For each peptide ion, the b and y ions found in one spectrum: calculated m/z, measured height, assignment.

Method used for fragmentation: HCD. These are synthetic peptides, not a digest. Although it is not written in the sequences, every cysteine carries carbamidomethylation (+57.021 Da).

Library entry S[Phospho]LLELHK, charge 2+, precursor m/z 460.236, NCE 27
147.11	18	y1
281.09	11	b2
284.17	18	y2
320.19	27	y5^2
376.74	11	y6^2
394.17	8	b3
397.26	39	y3
523.22	2	b4
526.30	66	y4
639.38	100	y5
752.47	12	y6
773.36	1	b6

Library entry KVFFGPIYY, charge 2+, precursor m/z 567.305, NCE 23
182.08	44	y1
228.17	2	b2
338.69	4	b6^2
345.14	72	y2
375.24	6	b3
395.24	4	b7^2
476.77	7	b8^2
522.31	11	b4
555.28	3	y4
579.33	5	b5
612.30	11	y5
676.38	2	b6
759.37	5	y6
789.47	100	b7
906.44	3	y7
952.53	52	b8

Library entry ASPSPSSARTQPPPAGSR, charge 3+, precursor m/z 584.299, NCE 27
159.08	4	b2
341.19	5	y7^2
343.16	2	b4
487.26	2	y5
584.29	6	b12^2
612.83	4	y12^2
656.34	7	y13^2
681.37	4	y7
704.87	100	y14^2
748.38	25	y15^2
796.91	35	y16^2

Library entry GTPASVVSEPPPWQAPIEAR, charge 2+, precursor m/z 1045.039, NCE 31
175.12	2	y1
246.16	5	y2
256.13	9	b3
327.17	5	b4
414.20	3	b5
513.27	5	b6
582.81	8	y10^2
585.34	11	y5
631.34	13	y11^2
656.37	7	y6
784.43	3	y7
828.41	3	b9
1016.53	3	y19^2
1067.56	5	y9
1164.62	11	y10
1261.67	100	y11
1390.71	5	y12
1477.74	14	y13
1576.81	7	y14

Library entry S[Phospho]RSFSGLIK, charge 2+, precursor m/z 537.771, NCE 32
147.11	100	y1
260.20	43	y2
324.11	1	b2
373.28	3	y3
430.30	3	y4
454.27	26	y8^2
517.33	3	y5
664.40	2	y6
702.26	20	b6
751.43	9	y7
815.34	31	b7
928.43	8	b8